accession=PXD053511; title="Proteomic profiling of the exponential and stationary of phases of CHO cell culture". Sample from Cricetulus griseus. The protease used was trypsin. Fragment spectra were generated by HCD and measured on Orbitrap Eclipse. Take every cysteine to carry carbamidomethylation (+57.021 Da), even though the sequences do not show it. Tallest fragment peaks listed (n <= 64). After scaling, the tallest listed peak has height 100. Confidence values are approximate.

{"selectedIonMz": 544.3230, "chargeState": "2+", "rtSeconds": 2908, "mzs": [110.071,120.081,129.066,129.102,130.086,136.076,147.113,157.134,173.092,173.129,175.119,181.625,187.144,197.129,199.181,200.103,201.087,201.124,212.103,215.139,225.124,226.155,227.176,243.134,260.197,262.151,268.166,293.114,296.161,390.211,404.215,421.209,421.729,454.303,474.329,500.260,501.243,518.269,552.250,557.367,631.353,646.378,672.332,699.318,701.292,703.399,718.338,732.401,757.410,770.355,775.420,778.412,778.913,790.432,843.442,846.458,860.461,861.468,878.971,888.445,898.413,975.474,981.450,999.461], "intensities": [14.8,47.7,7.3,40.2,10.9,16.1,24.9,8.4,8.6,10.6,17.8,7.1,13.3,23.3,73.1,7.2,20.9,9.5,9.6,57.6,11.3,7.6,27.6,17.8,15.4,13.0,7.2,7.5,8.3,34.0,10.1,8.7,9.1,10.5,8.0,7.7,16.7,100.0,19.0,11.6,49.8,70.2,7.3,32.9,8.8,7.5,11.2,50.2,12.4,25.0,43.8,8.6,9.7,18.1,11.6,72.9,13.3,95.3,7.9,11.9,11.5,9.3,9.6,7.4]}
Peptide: LIASSLVAGEK
ID confidence: 99%
PTMs: none; Formula: C48H86N12O16; Monoisotopic mass: 1086.6285 Da; Precursor mass error: +2.7 ppm; Share of listed intensity explained: 22%; Backbone bonds with an ion: 5 of 10; Precursor neutral mass: 1086.631 Da
Peak assignments: 129.10 y1-H2O, 130.09 y1-NH3, 147.11 y1, 199.18 a2, 227.18 b2, 404.22 y4, 703.40 y7, 790.43 y8, 861.47 y9
Likely also present: KYEMFAQTLQQSR [z=3] - 175.12 y1, 262.15 y2, 390.21 y3, 421.21 b3, 518.27 y4, 552.25 b4, 631.35 y5, 699.32 b5, 732.40 y6, 770.36 b6, 860.46 y7, 898.41 b7, 999.46 b8